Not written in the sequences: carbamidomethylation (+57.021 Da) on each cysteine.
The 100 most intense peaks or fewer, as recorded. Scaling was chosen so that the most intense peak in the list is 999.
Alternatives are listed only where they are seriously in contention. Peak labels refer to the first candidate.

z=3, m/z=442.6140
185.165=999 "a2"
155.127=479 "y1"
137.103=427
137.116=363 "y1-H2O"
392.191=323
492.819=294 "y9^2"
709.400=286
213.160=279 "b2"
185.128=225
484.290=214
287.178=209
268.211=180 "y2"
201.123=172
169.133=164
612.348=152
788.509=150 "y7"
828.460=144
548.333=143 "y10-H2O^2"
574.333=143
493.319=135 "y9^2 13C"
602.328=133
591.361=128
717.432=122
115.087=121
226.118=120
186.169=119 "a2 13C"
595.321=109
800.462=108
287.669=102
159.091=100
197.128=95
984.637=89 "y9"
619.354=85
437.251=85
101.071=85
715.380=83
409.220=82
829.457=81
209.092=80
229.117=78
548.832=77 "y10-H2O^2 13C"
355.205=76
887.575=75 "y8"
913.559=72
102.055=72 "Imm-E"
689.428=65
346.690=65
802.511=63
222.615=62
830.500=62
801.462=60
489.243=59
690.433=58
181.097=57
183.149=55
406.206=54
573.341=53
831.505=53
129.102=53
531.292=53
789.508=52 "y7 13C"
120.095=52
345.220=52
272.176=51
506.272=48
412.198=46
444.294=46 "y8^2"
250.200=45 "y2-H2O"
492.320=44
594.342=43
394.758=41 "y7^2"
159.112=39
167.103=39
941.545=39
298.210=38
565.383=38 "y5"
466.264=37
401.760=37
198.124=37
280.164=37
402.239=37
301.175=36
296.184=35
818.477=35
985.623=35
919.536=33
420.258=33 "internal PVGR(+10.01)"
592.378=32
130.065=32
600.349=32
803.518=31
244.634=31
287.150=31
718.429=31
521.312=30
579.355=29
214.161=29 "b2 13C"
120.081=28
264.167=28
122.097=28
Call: LVEPVGR(+10.01)PSILK(+8.01)
Reliability: 99%
Modified residues: a heavy SILAC label on R7 and a heavy SILAC label on K12
Formula: C48[13C]12H106N10[15N]6O16
Theoretical neutral mass: 1324.8197 Da
Mass error: +0.3 ppm
Bond coverage: 7 of 11
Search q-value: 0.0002
Taxon: Homo sapiens
Observed mass: 1324.820 Da
Residues the ladder does not order: L1-V2, G6-R7, P8-I10

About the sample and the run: Sample source (organism): Homo sapiens. The sample: strain: HEK293; material: cells; extract: streptavidin pulldown; silac mix: light naive cells vs heavy SBP-tagged eIF4A1-expressing cells. Digested with trypsin. The data come from Q Exactive.